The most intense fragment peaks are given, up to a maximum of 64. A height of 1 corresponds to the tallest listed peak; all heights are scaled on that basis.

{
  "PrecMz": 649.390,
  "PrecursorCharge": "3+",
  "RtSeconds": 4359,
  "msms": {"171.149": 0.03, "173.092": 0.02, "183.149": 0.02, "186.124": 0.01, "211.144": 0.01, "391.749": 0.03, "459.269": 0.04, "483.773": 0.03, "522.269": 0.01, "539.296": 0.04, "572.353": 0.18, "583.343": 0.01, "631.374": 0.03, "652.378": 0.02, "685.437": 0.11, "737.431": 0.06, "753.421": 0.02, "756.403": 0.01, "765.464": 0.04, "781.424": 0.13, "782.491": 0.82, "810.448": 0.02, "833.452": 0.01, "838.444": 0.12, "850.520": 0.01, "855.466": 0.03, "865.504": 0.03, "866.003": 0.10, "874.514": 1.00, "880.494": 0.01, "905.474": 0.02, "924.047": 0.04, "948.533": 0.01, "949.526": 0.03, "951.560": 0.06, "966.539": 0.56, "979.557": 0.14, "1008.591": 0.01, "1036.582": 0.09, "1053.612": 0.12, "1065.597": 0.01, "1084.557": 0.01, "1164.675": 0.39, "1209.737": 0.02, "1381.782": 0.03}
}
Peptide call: VVPIRGDLEGKPILLNGR [99%]
Calculated mass: 1945.1473 Da | Backbone bonds with an ion: 11 of 17 | Organism: Mus musculus | Measured neutral mass: 1945.148 Da | Residues whose order the peaks leave open: P3-R5, G6-D7, L15-R18
Matched peaks:
874.514	y16 2+
782.491	y7
1164.675	b11
572.353	y5
979.557	b9
685.437	y6
866.003	y16-NH3 2+
1036.582	b10
737.431	b7
951.560	a9
924.047	y17 2+
459.269	y4
765.464	y7-NH3
539.296	int(PIRGD)
391.749	y7 2+
865.504	y16-H2O 2+
631.374	b12 2+
1381.782	y13
171.149	a2
183.149	int(PI-CO)
652.378	int(PIRGDL)
1209.737	y11
1008.591	a10
850.520	b8
583.343	y16 3+
211.144	int(PI)
186.124	int(GK)

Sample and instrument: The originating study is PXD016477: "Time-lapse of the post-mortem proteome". Organism of origin: Mus musculus. The sample: strain: CBB6F1; material: mandible (dentary); genotype: wild type; treatment: post-mortem at 21 °C; time: 24 h post-mortem. The peptides come from proteins digested with trypsin. The instrument was Q Exactive.